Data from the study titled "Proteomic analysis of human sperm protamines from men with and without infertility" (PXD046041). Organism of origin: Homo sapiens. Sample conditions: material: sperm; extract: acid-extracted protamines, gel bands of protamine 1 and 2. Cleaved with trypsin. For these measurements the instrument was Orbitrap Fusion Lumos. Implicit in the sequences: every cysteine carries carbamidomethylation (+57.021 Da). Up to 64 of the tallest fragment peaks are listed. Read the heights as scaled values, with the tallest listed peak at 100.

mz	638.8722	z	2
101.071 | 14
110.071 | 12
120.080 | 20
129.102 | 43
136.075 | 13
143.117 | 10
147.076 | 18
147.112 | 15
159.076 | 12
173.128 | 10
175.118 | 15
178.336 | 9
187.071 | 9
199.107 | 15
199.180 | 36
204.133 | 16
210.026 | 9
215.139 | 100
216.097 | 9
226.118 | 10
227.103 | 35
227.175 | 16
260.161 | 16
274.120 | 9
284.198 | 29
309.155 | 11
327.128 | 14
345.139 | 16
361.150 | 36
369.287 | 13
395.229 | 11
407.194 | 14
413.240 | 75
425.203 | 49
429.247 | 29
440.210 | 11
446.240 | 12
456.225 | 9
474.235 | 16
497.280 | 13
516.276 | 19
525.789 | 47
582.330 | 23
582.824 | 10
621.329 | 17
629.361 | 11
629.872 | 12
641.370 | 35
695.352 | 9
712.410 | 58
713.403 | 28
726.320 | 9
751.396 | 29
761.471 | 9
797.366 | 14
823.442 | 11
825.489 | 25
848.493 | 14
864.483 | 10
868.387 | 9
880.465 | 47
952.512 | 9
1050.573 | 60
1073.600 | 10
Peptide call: LLGIGGHLSPQGK
Estimated probability: 0.99
Alternatives: none
Molecular formula: C57H97N17O16
Monoisotopic mass: 1275.7299 Da
Error: -0.1 ppm
Taxon: Homo sapiens
Interpreted peaks: Imm-Q = 101.071 | Imm-H = 110.071 | y1-18 = 129.102 | y1 = 147.112 | a2 = 199.180 | y2 = 204.133 | b2 = 227.175 | b3 = 284.198 | y4 = 429.247 | y10^2+ = 497.280 | y5 = 516.276 | y11^2+ = 525.789 | y12^2+ = 582.330 | y6 = 629.361 | parent-18^2+ = 629.872 | b8 = 761.471 | y8 = 823.442 | b9 = 848.493 | y9 = 880.465 | y11 = 1050.573 | b11 = 1073.600